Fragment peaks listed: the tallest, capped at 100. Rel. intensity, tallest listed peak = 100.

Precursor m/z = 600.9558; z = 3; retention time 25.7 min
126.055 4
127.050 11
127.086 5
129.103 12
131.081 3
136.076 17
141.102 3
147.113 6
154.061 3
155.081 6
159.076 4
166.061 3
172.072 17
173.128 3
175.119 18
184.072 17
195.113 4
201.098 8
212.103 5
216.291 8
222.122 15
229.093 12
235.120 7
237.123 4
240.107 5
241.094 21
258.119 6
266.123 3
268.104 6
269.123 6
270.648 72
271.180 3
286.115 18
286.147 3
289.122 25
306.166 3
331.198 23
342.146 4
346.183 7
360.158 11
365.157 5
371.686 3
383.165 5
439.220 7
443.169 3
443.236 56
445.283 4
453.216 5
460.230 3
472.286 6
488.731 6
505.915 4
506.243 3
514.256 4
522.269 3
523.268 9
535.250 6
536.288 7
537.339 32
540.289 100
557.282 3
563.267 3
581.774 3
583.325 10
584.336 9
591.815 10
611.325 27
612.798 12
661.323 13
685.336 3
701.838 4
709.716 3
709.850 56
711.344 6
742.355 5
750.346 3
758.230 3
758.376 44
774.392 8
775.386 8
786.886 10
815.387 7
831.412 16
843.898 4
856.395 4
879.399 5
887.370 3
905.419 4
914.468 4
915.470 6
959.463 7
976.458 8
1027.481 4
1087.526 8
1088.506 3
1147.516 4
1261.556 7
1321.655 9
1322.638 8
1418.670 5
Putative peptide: GGGGGPPPHQQGYAPPGGGR
ID confidence: confident, 99%
Mass error: +0.2 ppm
Explained intensity: 60%
From protein: K Homology domain-containing protein (Esi_0159_0027, D7FLD4)
Location: 494-513
Organism: Ectocarpus siliculosus
Neutral mass: 1799.846 Da
Fragment assignments: y1 175.12, y4 346.18, y5 443.24, y5++ 222.12, y6 540.29, y6++ 270.65, y7 611.33, y7++ 306.17, y8 774.39, y9 831.41, y10 959.46, y11 1087.53, y12++ 612.80, y13++ 661.32, y14++ 709.85, y15++ 758.38, y16++ 786.89, b3 172.07, b4 229.09, b5 286.12, b6 383.17, y6-NH3 523.27, b3-H2O 154.06, b5-H2O 268.10, b6-H2O 365.16, a4 201.10, a5 258.12, int. GP-CO 127.09, int. GP 155.08, int. PP 195.11, int. GGP 212.10, int. PH 235.12, int. HQ 266.12, int. GGGP 269.12, int. PPHQ 460.23, int. PPPHQ 557.28, immonium Y 136.08

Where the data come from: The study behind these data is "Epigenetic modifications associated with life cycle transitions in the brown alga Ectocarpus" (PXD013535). The sample analysed here came from Ectocarpus siliculosus. Histones acid-extracted from isolated nuclei, TCA-precipitated, separated on 14% SDS-PAGE; bands excised and digested with trypsin/LysC (or chymotrypsin, ArgC, elastase); nanoLC-MS/MS on Q Exactive HF-X or TripleTOF 6600, Mascot search. Recorded for this sample: strain: Ec32; material: histones from isolated nuclei; extract: acid-extracted histones, SDS-PAGE gel band, protease digest. Digestion protease: trypsin. Peptides were fragmented with HCD and the spectra were recorded on Q Exactive HF-X.